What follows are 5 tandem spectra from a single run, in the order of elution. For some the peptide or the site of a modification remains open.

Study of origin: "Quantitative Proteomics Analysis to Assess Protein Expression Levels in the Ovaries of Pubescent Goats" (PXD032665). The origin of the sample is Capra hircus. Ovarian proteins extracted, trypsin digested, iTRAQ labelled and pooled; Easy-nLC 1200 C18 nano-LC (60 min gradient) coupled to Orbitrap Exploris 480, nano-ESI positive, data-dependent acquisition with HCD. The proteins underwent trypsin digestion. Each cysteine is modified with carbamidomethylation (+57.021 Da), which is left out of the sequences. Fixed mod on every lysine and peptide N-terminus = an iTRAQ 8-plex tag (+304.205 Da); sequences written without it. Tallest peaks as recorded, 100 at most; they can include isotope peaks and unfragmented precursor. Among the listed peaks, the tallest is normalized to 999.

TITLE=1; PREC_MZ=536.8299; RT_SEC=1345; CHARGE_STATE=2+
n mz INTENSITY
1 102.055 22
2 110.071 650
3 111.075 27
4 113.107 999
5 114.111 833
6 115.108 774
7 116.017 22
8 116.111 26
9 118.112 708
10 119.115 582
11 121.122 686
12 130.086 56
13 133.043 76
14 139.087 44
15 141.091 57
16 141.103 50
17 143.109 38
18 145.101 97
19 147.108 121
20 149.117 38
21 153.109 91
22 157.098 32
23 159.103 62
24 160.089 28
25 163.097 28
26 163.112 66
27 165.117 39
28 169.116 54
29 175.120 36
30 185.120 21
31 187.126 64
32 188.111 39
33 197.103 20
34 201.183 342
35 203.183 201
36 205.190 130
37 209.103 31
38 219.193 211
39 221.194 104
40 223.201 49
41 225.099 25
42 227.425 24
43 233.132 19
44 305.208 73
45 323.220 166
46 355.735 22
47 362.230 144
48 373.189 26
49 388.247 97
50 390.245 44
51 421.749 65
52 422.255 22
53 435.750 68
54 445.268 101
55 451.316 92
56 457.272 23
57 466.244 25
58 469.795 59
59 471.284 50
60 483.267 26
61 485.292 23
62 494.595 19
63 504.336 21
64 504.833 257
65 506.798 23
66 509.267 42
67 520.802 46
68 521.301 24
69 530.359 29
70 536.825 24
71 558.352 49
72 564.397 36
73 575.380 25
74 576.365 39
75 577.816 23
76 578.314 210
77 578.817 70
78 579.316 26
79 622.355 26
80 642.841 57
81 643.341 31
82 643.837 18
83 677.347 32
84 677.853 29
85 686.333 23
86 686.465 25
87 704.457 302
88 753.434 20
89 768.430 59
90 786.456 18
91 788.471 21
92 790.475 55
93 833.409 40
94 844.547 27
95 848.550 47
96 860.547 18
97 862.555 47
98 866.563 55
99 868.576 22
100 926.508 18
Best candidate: unidentified

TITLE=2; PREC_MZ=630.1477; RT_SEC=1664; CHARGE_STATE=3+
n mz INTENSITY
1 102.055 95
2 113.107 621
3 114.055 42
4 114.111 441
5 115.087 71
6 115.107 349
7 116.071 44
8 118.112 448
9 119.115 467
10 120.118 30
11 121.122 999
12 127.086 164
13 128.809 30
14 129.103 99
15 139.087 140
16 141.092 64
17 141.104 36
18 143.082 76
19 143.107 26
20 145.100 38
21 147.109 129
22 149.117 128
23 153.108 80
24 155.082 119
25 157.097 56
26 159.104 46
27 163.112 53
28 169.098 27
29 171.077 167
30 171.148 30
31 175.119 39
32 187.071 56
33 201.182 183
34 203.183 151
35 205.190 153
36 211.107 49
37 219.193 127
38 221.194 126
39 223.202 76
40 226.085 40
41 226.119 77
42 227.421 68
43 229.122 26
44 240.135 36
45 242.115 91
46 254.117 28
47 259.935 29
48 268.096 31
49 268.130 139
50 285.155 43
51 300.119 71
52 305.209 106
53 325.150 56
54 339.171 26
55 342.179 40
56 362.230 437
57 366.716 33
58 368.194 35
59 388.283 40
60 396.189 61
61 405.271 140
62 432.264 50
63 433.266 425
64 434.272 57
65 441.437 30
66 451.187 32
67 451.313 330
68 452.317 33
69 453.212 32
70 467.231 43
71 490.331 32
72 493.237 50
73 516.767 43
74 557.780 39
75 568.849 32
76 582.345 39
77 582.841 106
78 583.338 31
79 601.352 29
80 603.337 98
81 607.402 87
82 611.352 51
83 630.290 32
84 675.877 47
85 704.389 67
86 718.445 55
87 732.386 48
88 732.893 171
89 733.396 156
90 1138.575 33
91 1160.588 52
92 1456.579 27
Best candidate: no peptide assigned

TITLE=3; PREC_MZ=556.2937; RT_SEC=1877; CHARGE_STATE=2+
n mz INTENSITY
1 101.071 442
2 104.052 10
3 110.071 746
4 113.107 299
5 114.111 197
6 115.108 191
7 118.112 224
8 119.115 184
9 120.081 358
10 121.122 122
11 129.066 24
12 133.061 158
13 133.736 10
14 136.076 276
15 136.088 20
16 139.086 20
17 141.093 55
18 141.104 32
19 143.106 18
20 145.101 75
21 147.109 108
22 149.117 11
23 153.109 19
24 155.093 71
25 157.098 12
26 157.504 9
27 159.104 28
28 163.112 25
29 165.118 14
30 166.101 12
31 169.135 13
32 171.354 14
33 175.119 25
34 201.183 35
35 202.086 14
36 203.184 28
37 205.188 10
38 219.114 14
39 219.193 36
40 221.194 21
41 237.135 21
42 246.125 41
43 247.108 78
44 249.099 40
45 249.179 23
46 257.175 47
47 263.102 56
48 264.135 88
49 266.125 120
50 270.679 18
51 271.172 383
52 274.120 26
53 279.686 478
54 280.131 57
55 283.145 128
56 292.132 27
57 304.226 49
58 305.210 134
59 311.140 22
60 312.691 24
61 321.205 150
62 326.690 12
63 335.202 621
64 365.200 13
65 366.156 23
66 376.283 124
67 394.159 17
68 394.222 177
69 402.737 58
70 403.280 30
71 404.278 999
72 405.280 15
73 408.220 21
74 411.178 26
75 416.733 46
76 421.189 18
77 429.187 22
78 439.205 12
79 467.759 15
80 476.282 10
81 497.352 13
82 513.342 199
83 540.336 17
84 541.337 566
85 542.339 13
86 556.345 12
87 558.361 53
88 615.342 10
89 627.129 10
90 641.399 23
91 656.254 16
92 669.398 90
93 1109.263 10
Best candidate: no peptide assigned

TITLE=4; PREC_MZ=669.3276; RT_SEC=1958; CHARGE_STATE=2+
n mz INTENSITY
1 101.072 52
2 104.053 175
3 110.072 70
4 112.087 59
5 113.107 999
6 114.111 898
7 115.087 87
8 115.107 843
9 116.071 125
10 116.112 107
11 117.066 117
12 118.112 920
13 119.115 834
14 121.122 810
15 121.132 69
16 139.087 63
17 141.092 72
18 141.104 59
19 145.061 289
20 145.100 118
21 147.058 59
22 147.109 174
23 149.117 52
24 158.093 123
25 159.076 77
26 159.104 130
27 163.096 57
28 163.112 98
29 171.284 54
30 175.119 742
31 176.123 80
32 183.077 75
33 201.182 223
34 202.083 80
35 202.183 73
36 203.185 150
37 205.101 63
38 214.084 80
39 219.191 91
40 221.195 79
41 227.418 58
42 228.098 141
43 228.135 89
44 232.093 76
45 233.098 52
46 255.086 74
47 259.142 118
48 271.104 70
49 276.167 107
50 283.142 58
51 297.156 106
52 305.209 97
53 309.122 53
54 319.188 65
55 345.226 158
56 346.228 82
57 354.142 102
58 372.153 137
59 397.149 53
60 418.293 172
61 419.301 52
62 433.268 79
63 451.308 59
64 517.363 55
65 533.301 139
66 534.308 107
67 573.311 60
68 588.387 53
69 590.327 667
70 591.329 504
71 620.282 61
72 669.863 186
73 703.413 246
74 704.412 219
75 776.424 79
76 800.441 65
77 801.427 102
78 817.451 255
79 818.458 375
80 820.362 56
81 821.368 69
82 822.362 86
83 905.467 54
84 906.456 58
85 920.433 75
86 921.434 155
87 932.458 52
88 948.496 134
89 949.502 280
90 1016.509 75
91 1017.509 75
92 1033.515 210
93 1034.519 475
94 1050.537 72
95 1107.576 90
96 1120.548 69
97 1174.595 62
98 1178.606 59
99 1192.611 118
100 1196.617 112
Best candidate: no peptide assigned

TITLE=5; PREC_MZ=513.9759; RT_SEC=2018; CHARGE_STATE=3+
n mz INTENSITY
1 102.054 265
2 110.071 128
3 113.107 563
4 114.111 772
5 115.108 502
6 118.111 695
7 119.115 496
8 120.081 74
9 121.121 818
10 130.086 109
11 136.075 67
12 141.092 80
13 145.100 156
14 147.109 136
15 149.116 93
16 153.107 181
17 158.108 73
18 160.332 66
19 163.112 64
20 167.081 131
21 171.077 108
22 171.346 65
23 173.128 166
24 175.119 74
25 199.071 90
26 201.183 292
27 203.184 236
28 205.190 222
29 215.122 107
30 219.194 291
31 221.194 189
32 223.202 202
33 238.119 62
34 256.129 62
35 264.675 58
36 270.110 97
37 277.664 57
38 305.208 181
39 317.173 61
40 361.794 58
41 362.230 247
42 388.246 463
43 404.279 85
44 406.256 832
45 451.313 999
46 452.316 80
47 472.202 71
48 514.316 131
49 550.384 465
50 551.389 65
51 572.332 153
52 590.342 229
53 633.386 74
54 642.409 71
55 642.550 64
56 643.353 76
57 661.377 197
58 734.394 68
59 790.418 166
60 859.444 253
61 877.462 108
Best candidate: TPSAESLVK
Confidence: 0.98
Calculated mass: 1538.9129 Da | Intensity explained: 62%
Identified fragments: 451.313 y1 +K, 550.384 y2 +V, 406.256 b1 +T, 590.342 b3 +PS, 661.377 b4 +A, 790.418 b5 +E, 877.462 b6 +S, 572.332 b3-H2O, 859.444 b6-H2O, 633.386 a4, 256.129 int PSA, 472.202 int PSAES, 102.054 Imm-E, 305.208 whole tag, 113.107 reporter, 114.111 reporter, 115.108 reporter, 118.111 reporter, 119.115 reporter, 121.121 reporter, 452.316 y1 13C, 551.389 y2 13C